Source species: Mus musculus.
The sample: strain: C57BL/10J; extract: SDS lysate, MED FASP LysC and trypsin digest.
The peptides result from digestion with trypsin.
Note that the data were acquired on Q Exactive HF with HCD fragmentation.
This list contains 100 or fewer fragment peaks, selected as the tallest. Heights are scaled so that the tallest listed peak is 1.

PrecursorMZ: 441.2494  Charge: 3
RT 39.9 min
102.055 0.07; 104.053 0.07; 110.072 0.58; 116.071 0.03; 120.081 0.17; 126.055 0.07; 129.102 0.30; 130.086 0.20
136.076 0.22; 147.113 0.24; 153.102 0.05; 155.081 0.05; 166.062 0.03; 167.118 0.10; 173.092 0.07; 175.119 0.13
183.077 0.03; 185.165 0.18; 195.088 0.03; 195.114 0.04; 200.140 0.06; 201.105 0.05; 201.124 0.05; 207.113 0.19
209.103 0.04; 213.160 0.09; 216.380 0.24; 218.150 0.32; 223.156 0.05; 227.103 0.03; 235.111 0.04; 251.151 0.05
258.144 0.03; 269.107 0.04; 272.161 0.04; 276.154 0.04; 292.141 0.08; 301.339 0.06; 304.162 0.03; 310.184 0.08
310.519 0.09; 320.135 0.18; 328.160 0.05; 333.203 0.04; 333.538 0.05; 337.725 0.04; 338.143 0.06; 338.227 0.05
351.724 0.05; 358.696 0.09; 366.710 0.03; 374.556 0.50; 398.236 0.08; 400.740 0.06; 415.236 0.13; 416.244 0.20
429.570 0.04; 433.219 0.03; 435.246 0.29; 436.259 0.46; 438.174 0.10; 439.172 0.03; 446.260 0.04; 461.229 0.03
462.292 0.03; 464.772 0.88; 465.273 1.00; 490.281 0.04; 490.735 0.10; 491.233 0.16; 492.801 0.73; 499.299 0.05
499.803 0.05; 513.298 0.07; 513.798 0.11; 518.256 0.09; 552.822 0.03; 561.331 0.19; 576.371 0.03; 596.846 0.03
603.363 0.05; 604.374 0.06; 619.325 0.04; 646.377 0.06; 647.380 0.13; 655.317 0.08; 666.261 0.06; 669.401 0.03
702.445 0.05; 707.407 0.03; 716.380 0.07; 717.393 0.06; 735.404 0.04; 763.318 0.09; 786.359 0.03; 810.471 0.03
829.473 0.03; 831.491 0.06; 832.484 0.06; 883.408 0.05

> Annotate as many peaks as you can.
ion	m/z
y1 +R	175.119
y2 +E	304.162
y6^2+	400.740
y7^2+ +A	436.259
y8^2+ +L	492.801
y9^2+ +H	561.331
y9^3+	374.556
y10^2+ +A	596.846
y10^3+	398.236
b3 +EAH	338.143
y5-NH3	669.401
y9-NH3^2+	552.822
b2-H2O	183.077
b3-H2O	320.135
b4-H2O	433.219
a1	102.055
a2	173.092
precursor-H2O^3+	435.246
immonium H	110.072

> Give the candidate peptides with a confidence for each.
EAHLANLRIER - 99%